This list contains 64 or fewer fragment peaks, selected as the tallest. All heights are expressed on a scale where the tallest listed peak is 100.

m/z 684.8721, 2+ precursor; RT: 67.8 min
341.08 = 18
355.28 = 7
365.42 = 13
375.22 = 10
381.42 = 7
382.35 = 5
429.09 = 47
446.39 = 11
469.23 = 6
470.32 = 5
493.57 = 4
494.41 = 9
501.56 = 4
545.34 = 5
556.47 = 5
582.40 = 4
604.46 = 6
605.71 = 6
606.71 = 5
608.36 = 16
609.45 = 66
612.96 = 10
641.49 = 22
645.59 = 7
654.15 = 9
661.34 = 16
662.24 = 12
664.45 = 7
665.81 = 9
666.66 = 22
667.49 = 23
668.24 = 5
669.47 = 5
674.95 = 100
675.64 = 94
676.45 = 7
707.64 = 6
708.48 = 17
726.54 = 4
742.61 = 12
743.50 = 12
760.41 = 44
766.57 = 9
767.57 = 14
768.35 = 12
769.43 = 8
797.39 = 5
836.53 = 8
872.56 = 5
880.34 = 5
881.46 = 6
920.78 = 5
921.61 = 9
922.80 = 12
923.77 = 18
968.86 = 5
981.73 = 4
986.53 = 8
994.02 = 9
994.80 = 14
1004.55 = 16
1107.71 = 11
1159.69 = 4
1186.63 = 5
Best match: NFLASQVPFPSR[+6.0201] [0.99]
PTMs: a heavy SILAC label on R12; Formula: C57[13C]6H95N17O17; Theoretical neutral mass: 1367.7293 Da; Precursor mass error: +0.2 ppm; Matched intensity: 45%; Backbone bonds with an ion: 7 of 11; Source protein: 3-hydroxyacyl-CoA dehydrogenase type-2 (Hsd17b10, O08756); Measured neutral mass: 1367.730 Da; Residues the ladder does not order: N1-F2, P8-F9, P10-R12
Ion assignments: 365.42 is y3+; 375.22 is b3+; 429.09 is b4-NH3+; 446.39 is b4+; 494.41 is y4-H2O+; 609.45 is y5+; 661.34 is b6+; 675.64 is prec-H2O++; 708.48 is y6+; 760.41 is b7+; 836.53 is y7+; 923.77 is y8+; 986.53 is b9-H2O+; 994.80 is y9+; 1004.55 is b9+; 1107.71 is y10+

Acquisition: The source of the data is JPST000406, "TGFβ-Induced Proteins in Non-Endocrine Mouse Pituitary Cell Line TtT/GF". Sample: Mus musculus. Recorded for this sample: strain: TtT/GF; material: cultured cells; silac mix: vehicle (light) and SB431542 TGFβ receptor I inhibitor (heavy); fraction: fraction 14. Digestion enzyme: trypsin. These spectra were measured on LTQ Orbitrap. Fragment m/z values are accurate only to about 0.5.